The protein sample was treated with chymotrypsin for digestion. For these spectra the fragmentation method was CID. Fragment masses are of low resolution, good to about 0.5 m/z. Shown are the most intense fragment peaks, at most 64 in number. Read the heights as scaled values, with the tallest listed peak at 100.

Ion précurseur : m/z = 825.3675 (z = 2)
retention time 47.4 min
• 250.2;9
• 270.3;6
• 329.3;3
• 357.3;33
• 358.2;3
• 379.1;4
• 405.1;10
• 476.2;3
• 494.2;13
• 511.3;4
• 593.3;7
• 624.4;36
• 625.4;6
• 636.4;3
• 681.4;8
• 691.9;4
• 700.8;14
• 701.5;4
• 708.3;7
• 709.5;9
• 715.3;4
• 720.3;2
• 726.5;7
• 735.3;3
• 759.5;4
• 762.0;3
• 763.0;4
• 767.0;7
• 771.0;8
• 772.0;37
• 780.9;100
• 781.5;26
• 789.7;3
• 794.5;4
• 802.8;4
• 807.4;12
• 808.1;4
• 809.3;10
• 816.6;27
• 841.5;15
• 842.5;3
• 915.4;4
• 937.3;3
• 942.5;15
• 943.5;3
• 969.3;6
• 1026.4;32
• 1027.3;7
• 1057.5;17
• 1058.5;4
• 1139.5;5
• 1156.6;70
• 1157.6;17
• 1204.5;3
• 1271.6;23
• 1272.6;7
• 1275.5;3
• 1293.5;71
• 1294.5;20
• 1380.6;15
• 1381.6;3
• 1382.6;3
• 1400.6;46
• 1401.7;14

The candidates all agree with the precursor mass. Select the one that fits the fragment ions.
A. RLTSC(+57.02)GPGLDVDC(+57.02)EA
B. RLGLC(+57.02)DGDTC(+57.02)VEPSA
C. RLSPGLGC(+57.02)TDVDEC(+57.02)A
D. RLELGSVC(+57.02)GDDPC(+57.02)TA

C, namely RLSPGLGC(+57.02)TDVDEC(+57.02)A. Counting the matched b and y ions gives 13 for A, 7 for B, 25 for C and 5 for D.

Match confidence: confident, 99%
Identified fragments:
- 250.2: y(2)
- 270.3: b(2)
- 329.3: a(3)
- 357.3: b(3)
- 358.2: b(3) isotope
- 379.1: y(3)
- 476.2: y(4)-H2O
- 494.2: y(4)
- 511.3: b(5)
- 593.3: y(5)
- 624.4: b(6)
- 625.4: b(6) isotope
- 681.4: b(7)
- 700.8: b(13)++
- 708.3: y(6)
- 772.0: b(14)-H2O++
- 780.9: b(14)++
- 809.3: y(7)
- 816.6: precursor-H2O++
- 841.5: b(8)
- 842.5: b(8) isotope
- 942.5: b(9)
- 943.5: b(9) isotope
- 969.3: y(8)
- 1026.4: y(9)
- 1027.3: y(9) isotope
- 1057.5: b(10)
- 1058.5: b(10) isotope
- 1139.5: y(10)
- 1156.6: b(11)
- 1157.6: b(11) isotope
- 1271.6: b(12)
- 1272.6: b(12) isotope
- 1275.5: y(12)-H2O
- 1293.5: y(12)
- 1294.5: y(12) isotope
- 1380.6: y(13)
- 1381.6: y(13) isotope
- 1400.6: b(13)
- 1401.7: b(13) isotope